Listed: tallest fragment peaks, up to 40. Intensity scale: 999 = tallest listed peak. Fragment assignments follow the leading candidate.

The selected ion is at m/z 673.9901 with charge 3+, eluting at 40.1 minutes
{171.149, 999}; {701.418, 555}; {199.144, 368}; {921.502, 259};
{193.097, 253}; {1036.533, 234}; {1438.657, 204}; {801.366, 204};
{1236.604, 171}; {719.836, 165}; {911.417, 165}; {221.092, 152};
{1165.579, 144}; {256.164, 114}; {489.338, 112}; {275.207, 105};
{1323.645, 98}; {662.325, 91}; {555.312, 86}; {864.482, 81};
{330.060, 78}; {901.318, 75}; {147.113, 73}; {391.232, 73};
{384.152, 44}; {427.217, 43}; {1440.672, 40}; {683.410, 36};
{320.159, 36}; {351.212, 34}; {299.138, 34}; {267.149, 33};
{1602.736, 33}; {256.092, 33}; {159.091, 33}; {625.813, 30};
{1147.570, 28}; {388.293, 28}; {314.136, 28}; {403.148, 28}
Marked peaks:
147.113	y1
275.207	y2
388.293	y3
489.338	y4
701.418	y6
351.212	y6 2+
864.482	y7
921.502	y8
1036.533	y9
1165.579	y10
1236.604	y11
1323.645	y12
662.325	y12 2+
1438.657	y13
719.836	y13 2+
801.366	y14 2+
911.417	y16 2+
199.144	b2
256.164	b3
683.410	y6-H2O
1147.570	y10-H2O
171.149	a2
193.097	internal GY-CO
221.092	internal GY
314.136	internal PDT
320.159	internal VGY
384.152	internal GYY
403.148	internal N(+0.98)SAE
427.217	internal PDTL
555.312	internal PDTLK
Likeliest peptide: VVGYYN(+0.98)SAEDGYPDTLKK
ID confidence: 0.99
Mods: deamidation on N6; Molecular formula: C91H134N20O32; Monoisotopic mass: 2018.9473 Da; Error: +0.6 ppm; Bond coverage: 15 of 17; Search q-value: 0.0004; Protein: N-terminal acetyltransferase B complex catalytic subunit NAT3 (NAT3, Q06504); Neutral mass: 2018.948 Da; Stretches of unproven order: P13-D14

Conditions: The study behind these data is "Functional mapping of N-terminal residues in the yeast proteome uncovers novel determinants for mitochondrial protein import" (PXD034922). Derived from Saccharomyces cerevisiae. Protein cleavage by trypsin. Spectra were recorded on Q Exactive using HCD fragmentation.